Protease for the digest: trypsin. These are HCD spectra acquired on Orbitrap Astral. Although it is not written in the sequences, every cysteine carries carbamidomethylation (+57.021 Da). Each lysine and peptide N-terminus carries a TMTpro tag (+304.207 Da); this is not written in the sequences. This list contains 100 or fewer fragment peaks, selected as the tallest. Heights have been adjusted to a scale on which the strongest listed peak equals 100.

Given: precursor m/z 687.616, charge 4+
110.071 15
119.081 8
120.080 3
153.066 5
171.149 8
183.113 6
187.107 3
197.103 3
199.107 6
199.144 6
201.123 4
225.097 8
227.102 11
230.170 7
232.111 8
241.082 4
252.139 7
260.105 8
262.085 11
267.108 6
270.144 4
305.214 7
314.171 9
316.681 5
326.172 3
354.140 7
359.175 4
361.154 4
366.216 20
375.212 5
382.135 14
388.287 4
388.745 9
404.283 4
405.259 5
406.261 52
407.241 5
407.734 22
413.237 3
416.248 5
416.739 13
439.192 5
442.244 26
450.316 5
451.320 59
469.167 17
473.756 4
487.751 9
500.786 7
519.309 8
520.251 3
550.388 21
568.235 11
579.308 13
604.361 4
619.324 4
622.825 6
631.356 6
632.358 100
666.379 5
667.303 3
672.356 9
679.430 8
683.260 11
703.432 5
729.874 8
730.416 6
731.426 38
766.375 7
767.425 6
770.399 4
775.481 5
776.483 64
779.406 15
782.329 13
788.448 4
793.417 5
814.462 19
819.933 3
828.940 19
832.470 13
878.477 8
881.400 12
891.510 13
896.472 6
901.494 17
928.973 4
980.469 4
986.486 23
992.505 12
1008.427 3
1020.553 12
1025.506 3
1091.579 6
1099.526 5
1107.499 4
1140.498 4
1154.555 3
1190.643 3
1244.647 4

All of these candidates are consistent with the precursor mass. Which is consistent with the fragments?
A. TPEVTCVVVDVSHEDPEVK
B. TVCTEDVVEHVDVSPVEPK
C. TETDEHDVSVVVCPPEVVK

Choose A, TPEVTCVVVDVSHEDPEVK. Matched b and y ions: 25 for A, 5 for B and 4 for C.

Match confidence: 0.99
Fragment assignments:
ion	m/z
y1	451.320
y2	550.388
y3	679.430
y4	776.483
y4++	388.745
y5	891.510
y6	1020.553
y7++	579.308
y8	1244.647
y8++	622.825
y9++	672.356
y10++	729.874
y11++	779.406
y12++	828.940
y13++	878.477
b1	406.261
b3	632.358
b4	731.426
b5	832.470
b6	992.505
b7	1091.579
b8	1190.643
b14++	928.973
b15++	986.486
b17++	1099.526
y11-H2O++	770.399
y12-H2O++	819.933
b5-H2O	814.462
a3	604.361
a4	703.432
internal-VV-CO	171.149
internal-VT-H2O	183.113
internal-VS	187.107
internal-SH-CO	197.103
internal-PE-CO	199.107
internal-VV	199.144
internal-VT	201.123
internal-SH	225.097
internal-PE	227.102
internal-CV-CO	232.111
internal-CV	260.105
internal-TC	262.085
internal-HE	267.108
internal-VVD	314.171
internal-PEV	326.172
internal-SHE	354.140
internal-CVV	359.175
internal-VTC	361.154
internal-HED	382.135
internal-VVVD	413.237
internal-DVSH	439.192
internal-SHED	469.167
immonium H	110.071
intact tag	305.214